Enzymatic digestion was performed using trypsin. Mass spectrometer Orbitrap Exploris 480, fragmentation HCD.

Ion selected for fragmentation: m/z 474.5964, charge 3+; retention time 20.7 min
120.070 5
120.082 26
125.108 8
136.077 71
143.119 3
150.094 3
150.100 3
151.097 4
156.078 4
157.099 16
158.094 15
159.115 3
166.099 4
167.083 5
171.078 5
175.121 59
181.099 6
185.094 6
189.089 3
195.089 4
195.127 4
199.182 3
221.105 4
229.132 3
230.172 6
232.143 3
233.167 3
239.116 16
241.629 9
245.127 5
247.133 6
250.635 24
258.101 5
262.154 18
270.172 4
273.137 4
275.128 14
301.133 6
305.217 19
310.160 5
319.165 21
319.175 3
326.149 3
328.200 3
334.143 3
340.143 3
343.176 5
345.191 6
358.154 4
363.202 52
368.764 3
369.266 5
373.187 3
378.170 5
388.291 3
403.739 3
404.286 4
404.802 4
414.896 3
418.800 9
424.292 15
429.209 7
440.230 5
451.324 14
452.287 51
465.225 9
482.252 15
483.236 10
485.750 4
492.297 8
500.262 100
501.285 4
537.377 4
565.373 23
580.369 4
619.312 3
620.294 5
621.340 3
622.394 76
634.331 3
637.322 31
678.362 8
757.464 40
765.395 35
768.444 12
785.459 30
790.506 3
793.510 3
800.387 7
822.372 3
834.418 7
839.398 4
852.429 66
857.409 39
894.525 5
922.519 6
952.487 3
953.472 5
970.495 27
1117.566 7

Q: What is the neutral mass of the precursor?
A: Using (m/z − 1.00728) × 3, the mass is 1420.767 Da.

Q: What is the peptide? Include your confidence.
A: [TMTpro]-FLGYHHTSR - confident

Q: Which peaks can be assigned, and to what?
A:
500.26	y4
622.39	b3
136.08	Imm-Y
175.12	y1
363.20	y3
452.29	b1
757.46	a4
857.41	y7
637.32	y5
785.46	b4
970.50	y8
120.08	Imm-F
250.64	y4²⁺
565.37	b2
319.17	y5²⁺
305.22	whole tag
262.15	y2
239.12	internal-HT
424.29	a1
158.09	y1-NH3
482.25	y4-H2O
275.13	internal-HH
483.24	y4-NH3
241.63	y4-H2O²⁺
429.21	y7²⁺
800.39	y6
345.19	y3-H2O
922.52	b5
301.13	internal-YH
247.13	internal-HH-CO
245.13	y2-NH3
894.53	a5
310.16	y5-H2O²⁺
171.08	internal-TS-H2O
953.47	y8-NH3
620.29	y5-NH3
358.15	internal-GYH
537.38	a2
485.75	y8²⁺
273.14	internal-YH-CO
221.11	internal-HT-H2O
839.40	y7-H2O
619.31	y5-H2O
952.49	y8-H2O
189.09	internal-TS
326.15	internal-HTS

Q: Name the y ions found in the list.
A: y1, y2, y3, y4, y5, y6, y7 and y8.

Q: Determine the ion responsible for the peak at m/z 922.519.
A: The ion observed at m/z 922.519 is b5. It represents the first 5 residues (FLGYH), charge 1+.